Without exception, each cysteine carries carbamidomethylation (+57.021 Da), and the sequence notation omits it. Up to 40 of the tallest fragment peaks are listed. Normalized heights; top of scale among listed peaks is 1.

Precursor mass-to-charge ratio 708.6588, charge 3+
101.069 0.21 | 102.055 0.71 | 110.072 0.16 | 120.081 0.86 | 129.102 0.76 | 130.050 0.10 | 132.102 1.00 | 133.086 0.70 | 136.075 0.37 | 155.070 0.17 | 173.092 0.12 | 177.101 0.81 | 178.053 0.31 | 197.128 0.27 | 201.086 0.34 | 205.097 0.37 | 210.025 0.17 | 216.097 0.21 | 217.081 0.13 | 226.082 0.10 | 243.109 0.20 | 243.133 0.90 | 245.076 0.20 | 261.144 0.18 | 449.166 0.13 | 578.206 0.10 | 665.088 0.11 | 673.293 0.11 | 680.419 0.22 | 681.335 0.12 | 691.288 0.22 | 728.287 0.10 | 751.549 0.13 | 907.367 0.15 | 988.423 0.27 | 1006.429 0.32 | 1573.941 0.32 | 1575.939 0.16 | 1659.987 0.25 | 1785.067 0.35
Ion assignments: 132.102 (y1), 261.144 (y2), 205.097 (b2), 449.166 (b4), 578.206 (b5), 691.288 (b6), 907.367 (b8), 1006.429 (b9), 243.133 (y2-H2O), 988.423 (b9-H2O), 177.101 (a2), 173.092 (internal AE-CO), 201.086 (internal AE), 216.097 (internal QS), 217.081 (internal SE), 243.109 (internal NQ), 245.076 (internal ED), 101.069 (immonium Q), 102.055 (immonium E), 120.081 (immonium F)
Shortlist: {"GFEDELSEVLENQSSQAEL": "strong, 90%"}
Mods: none; Calculated monoisotopic mass: 2122.9542 Da; Precursor mass error: +0.2 ppm; From protein: Chromogranin-A (CHGA, P10645); Residues: 99-117; Observed mass: 2122.955 Da; Stretches of unproven order: G1-F2, E3-D4, S7-E8, L10-A17

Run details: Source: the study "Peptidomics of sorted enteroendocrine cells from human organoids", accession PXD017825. The sample was obtained from Homo sapiens. The sample: strain: hGLU-Venus ileal organoid line; material: FACS-sorted cells from ileal organoids; genotype: Venus knock-in at proglucagon locus; extract: peptide extract (acetonitrile precipitation, SPE, reduced and alkylated). No protease was added before measurement. The measurements were made on Q Exactive.